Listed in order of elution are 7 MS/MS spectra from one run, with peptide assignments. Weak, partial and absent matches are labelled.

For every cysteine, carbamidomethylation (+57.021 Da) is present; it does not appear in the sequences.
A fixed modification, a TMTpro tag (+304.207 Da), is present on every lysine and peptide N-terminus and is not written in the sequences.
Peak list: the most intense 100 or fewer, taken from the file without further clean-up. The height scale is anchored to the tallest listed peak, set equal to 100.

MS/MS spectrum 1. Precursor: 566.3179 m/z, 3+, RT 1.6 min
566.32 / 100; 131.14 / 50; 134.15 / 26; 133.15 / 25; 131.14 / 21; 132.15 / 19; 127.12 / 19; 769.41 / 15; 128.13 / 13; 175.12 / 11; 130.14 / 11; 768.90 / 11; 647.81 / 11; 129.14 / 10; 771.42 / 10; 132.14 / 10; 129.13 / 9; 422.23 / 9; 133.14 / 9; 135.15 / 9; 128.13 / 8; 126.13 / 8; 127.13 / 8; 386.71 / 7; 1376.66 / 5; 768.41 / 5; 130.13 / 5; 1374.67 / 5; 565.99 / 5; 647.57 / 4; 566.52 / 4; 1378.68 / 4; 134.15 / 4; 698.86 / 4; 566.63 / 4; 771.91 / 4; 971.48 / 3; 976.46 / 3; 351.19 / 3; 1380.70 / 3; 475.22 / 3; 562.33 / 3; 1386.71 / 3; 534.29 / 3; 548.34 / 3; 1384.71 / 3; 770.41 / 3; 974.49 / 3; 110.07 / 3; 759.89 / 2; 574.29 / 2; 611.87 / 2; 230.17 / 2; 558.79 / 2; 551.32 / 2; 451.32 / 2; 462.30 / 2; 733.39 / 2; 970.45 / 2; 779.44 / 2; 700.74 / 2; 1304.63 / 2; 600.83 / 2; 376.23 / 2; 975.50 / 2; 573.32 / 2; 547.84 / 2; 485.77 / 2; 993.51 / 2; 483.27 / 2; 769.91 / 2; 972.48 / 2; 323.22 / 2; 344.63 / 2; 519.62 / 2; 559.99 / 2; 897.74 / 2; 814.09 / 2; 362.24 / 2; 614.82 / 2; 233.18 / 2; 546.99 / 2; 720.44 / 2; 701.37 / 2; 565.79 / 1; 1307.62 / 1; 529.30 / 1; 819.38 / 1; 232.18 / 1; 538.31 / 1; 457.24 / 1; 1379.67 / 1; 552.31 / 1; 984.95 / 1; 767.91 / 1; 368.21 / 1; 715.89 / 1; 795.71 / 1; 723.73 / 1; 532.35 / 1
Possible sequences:
#1 GKEAEVQGDR - tentative, 45%
Labelled peaks:
126.13 → reporter ion
127.12 → reporter ion
127.13 → reporter ion
128.13 → reporter ion
128.13 → reporter ion
129.13 → reporter ion
129.14 → reporter ion
130.13 → reporter ion
130.14 → reporter ion
131.14 → reporter ion
131.14 → reporter ion
132.14 → reporter ion
132.15 → reporter ion
133.14 → reporter ion
133.15 → reporter ion
134.15 → reporter ion
134.15 → reporter ion
135.15 → reporter ion
175.12 → y1
362.24 → b1
462.30 → b3++
475.22 → y4
562.33 → b5++
566.32 → prec+++
574.29 → y5
611.87 → b6++

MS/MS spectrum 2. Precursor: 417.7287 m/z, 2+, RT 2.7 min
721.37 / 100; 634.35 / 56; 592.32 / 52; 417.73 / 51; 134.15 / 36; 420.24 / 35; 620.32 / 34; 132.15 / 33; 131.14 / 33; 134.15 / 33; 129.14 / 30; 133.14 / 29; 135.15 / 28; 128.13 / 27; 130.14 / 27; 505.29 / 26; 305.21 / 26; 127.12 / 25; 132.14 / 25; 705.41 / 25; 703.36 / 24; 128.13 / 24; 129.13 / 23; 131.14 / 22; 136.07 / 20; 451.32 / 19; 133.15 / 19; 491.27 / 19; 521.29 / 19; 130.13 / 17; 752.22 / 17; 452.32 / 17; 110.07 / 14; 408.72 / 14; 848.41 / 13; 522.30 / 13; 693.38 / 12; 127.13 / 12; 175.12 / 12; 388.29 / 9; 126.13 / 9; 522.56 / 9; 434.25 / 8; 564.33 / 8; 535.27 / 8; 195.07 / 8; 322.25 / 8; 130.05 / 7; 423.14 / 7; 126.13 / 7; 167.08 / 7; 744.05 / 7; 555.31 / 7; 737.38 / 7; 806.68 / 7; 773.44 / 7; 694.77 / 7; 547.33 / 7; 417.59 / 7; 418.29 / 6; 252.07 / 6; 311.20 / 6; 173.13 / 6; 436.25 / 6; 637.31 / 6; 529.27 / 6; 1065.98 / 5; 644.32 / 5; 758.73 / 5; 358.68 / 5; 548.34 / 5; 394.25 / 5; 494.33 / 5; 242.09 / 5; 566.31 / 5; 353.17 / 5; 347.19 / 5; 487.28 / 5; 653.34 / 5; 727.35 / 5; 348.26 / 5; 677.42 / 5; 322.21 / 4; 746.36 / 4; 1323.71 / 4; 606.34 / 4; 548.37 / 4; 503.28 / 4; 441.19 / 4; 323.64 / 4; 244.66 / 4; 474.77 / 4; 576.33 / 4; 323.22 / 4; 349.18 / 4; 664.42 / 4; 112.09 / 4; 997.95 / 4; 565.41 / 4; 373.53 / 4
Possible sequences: unassigned

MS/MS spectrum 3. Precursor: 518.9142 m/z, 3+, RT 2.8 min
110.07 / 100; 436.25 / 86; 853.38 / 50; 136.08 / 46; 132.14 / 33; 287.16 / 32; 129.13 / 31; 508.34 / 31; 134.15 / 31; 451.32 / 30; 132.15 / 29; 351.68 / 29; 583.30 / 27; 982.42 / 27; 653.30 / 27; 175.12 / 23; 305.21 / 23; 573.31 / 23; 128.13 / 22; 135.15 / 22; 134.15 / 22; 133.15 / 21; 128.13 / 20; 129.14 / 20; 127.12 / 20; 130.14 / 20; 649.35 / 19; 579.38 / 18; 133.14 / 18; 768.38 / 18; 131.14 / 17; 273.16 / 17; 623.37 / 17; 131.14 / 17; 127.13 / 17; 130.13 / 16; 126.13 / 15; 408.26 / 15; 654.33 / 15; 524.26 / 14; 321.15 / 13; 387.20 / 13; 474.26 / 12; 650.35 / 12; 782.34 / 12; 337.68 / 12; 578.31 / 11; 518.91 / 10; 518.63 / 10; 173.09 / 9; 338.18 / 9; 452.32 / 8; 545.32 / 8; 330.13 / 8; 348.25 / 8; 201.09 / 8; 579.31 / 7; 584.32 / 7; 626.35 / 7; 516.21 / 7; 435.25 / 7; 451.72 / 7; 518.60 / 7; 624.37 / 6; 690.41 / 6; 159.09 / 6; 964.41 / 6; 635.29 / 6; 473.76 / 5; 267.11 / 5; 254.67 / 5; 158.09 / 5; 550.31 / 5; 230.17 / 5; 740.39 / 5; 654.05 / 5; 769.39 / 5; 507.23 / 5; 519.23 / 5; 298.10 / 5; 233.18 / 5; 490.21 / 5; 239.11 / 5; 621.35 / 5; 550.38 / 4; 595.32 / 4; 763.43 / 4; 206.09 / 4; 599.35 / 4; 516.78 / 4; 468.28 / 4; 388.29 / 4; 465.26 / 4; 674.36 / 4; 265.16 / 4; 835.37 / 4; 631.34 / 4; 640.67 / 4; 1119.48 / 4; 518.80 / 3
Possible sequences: unidentified

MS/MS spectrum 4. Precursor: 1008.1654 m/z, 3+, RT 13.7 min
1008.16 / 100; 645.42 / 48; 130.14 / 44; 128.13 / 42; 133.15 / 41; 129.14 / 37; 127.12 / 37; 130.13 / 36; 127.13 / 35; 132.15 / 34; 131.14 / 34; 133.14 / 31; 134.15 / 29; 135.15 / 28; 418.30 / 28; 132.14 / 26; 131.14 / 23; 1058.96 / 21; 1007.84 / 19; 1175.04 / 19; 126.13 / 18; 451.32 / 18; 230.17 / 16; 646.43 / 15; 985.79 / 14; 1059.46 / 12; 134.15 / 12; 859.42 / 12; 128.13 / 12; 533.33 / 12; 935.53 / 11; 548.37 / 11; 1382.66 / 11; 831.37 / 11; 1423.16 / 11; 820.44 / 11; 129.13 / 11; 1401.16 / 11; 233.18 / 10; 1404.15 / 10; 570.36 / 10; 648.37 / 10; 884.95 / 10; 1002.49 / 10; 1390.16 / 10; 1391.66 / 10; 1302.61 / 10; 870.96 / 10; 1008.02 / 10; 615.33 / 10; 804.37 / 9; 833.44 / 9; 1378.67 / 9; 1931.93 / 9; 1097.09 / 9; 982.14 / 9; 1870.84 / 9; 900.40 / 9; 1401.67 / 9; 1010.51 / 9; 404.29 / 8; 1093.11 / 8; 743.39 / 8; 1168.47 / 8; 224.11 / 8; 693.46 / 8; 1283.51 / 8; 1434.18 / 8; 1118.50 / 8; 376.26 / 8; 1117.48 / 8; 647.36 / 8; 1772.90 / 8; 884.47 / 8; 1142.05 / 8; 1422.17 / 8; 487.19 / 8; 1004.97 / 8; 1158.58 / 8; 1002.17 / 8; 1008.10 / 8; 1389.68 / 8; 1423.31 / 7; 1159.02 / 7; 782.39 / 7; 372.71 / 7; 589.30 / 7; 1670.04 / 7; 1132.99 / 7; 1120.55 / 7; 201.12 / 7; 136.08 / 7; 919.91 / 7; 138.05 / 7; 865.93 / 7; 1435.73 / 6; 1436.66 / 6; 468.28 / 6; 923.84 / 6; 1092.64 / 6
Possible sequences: unknown

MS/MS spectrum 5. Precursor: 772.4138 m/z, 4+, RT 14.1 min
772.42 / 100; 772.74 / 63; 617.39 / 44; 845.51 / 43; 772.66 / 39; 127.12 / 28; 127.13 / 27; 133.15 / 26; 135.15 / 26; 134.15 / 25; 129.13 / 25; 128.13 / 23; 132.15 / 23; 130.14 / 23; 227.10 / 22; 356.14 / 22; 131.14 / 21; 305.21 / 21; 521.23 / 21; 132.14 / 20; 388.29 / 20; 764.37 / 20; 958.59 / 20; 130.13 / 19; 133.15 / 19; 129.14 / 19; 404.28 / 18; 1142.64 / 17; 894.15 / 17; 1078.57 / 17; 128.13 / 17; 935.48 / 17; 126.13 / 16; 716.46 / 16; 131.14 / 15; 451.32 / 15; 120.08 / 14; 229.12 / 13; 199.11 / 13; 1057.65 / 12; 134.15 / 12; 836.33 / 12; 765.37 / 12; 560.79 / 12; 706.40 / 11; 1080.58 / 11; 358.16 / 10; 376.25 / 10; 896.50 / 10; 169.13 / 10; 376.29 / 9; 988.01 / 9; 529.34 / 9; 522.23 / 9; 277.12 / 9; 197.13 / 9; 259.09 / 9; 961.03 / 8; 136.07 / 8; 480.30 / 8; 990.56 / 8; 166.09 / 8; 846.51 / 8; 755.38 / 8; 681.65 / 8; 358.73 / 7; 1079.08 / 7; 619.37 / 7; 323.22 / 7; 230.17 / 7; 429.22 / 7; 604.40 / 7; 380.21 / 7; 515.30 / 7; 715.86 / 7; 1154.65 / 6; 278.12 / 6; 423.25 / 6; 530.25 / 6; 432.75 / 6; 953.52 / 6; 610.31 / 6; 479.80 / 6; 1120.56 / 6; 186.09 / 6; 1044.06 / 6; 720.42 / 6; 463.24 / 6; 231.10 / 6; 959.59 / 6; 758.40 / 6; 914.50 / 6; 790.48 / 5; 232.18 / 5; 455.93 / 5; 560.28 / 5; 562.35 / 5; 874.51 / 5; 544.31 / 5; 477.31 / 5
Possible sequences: unassigned

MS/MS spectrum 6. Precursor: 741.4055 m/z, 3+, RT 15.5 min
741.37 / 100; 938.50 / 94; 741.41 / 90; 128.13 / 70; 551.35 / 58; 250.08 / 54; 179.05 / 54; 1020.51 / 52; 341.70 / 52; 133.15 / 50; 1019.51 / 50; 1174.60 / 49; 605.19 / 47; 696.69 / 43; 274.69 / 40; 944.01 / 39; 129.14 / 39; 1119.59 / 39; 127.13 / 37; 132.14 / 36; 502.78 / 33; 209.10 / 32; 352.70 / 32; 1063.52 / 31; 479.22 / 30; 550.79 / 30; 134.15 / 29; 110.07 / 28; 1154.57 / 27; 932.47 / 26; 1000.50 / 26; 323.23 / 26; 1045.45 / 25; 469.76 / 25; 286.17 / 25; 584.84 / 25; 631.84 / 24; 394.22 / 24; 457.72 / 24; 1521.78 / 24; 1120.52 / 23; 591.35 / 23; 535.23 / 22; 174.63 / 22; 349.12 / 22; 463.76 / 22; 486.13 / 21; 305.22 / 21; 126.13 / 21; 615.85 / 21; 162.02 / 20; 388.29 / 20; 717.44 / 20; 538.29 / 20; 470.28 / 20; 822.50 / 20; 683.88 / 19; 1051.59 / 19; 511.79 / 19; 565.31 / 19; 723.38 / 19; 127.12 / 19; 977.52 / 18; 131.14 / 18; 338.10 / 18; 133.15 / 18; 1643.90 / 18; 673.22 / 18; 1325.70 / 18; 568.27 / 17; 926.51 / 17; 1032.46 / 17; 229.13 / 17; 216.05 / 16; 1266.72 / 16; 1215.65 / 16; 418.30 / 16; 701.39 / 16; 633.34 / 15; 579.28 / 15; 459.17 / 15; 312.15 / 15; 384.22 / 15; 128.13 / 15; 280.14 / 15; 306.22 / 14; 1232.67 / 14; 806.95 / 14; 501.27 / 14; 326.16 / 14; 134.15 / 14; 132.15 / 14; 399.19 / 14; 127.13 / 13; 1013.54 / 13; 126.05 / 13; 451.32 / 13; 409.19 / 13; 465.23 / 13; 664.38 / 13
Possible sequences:
#1 VFMQQLASALQFLHER - fairly confident, 90%
Labelled peaks:
110.07 → imm H
126.13 → reporter ion
127.12 → reporter ion
127.13 → reporter ion
127.13 → reporter ion
128.13 → reporter ion
128.13 → reporter ion
129.14 → reporter ion
131.14 → reporter ion
132.14 → reporter ion
132.15 → reporter ion
133.15 → reporter ion
133.15 → reporter ion
134.15 → reporter ion
134.15 → reporter ion
550.79 → y9++
551.35 → b2
664.38 → b3-H2O
938.50 → b5
1013.54 → y8
1051.59 → b6
1154.57 → y10-NH3

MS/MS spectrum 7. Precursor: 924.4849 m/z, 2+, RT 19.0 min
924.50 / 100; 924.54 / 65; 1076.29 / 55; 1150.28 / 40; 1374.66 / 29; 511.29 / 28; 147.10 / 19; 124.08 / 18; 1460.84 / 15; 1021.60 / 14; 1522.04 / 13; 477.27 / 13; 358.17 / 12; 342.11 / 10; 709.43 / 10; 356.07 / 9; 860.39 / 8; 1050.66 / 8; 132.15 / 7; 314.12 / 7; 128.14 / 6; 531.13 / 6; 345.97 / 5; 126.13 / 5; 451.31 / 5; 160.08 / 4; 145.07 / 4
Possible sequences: no reliable match

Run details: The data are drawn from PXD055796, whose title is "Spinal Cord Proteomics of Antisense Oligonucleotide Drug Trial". Origin (species): Homo sapiens. Experimental condition: run type: fraction series; material: spinal cord tissue; extract: high-pH reversed-phase peptide fraction; fraction: 62. Cleaved with trypsin. Spectra were recorded on Orbitrap Astral using HCD fragmentation.